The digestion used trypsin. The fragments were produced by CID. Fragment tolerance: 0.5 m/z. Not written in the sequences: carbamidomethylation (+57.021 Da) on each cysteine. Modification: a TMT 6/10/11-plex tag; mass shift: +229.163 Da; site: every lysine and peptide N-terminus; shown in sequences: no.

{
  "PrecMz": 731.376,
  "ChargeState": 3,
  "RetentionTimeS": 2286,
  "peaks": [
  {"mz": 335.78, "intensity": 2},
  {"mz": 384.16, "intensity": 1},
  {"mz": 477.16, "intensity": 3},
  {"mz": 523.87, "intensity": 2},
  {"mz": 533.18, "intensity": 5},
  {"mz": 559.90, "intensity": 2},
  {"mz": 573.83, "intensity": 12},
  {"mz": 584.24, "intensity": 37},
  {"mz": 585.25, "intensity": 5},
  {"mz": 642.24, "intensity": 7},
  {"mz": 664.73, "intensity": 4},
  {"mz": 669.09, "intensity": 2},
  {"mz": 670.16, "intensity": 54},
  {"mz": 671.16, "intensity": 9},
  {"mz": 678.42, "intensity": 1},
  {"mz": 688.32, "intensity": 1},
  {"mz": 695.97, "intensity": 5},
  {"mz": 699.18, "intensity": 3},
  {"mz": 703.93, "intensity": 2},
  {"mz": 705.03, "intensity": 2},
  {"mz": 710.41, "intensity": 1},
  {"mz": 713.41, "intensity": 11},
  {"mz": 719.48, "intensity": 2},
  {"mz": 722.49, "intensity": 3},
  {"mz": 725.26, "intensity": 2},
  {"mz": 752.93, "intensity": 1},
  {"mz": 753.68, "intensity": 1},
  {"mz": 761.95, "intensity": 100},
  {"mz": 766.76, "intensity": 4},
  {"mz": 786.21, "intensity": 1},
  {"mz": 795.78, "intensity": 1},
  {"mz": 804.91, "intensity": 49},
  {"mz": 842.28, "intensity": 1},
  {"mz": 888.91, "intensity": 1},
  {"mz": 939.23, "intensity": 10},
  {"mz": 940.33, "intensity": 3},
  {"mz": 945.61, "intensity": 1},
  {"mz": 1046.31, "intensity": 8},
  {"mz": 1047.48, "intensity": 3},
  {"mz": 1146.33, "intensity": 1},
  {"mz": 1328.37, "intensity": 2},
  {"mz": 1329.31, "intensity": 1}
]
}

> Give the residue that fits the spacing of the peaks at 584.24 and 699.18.
The residue mass of aspartate (D) is 115.03, which matches the gap of 114.94.

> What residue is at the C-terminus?
R = arginine.

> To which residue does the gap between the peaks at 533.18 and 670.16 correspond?
Gap: 136.98 | Match: histidine (H) | Residue mass: 137.06

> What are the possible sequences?
MTAHPPPGQPYSDPALQR
Confidence: 99%

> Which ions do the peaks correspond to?
b3 (533.18) | b9²⁺ (573.83) | y5 (584.24) | y5 iso1 (585.25) | a4 (642.24) | y12²⁺ (664.73) | b4 (670.16) | b4 iso1 (671.16) | y6 (699.18) | y13²⁺ (713.41) | y14²⁺ (761.95) | b13²⁺ (804.91) | y9 (1046.31) | y9 iso1 (1047.48)